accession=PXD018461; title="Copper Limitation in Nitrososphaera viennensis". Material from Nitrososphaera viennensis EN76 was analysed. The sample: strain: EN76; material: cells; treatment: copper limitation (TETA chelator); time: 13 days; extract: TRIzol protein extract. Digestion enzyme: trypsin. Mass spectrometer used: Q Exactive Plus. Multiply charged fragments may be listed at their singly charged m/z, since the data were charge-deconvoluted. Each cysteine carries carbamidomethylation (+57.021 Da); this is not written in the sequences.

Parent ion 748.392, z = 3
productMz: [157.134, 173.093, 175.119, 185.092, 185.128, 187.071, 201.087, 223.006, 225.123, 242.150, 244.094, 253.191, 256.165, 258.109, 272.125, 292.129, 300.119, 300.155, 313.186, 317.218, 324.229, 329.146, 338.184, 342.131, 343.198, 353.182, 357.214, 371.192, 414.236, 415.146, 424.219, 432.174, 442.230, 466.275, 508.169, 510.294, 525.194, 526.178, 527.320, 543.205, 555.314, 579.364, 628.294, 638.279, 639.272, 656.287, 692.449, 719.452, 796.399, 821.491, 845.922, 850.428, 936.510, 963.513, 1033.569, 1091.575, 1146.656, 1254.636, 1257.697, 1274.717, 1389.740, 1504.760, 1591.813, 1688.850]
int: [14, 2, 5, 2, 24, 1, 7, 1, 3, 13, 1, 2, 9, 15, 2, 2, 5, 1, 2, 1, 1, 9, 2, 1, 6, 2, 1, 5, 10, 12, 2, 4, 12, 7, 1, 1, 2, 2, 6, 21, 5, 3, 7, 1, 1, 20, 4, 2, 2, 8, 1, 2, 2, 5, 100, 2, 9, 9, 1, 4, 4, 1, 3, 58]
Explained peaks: 1033.569 = y8; 1688.850 = y14; 185.128 = b2; 543.205 = int. PSDDQ; 656.287 = int. PSDDQI; 258.109 = int. AEG; 157.134 = a2; 242.150 = int. QI; 415.146 = int. PSDD; 442.230 = b5; 414.236 = a5; 256.165 = b3; 1146.656 = y9; 329.146 = int. AAEG; 821.491 = y6; 466.275 = y3; 201.087 = int. AE; 527.320 = a6; 555.314 = b6; 300.119 = int. PSD; 175.119 = y1; 371.192 = int. AEGI; 1389.740 = y11; 1274.717 = y10; 692.449 = y5; 579.364 = y4; 1591.813 = y13; 796.399 = y13(2+); 338.184 = y2; 272.125 = int. AAE; 185.092 = int. PS; 936.510 = y7; 173.093 = int. AE-CO; 424.219 = b5-H2O; 300.155 = int. EGI; 244.094 = int. DQ; 342.131 = int. PDE; 1257.697 = y10-NH3; 187.071 = int. EG; 1504.760 = y12
Proposed peptides: {"IAAEGIPSDDQIPDELIKYR": 0.99}
Modified residues: none; Formula: C99H159N25O34; Monoisotopic mass: 2242.1481 Da; Intensity explained: 87%; Cleavages seen: 17 of 19; Source protein: NodB homology domain-containing protein (NVIE_016680, A0A060HR03); Organism: Nitrososphaera viennensis; Observed mass: 2242.154 Da; Stretches of unproven order: I1-A2, E4-G5